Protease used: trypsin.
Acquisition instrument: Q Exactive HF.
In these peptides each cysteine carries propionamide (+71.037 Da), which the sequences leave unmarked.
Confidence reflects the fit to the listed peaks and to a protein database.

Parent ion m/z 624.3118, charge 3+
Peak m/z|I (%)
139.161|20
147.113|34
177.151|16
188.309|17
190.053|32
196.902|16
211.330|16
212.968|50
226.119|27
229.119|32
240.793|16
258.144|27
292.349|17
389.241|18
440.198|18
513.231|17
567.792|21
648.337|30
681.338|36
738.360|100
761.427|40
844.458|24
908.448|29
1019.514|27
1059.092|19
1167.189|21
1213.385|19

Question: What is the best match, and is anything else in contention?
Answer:
1) [Acetyl]-M[Oxidation]LHLQGPQM[Oxidation]LQMLEK, 0.98

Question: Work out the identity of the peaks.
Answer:
147.113: y1
190.053: b1
226.119: int PQ
258.144: y2-H2O
389.241: y3
440.198: b3
648.337: y5
681.338: b5
738.360: b6
761.427: y6
844.458: y7-CH4SO
908.448: y7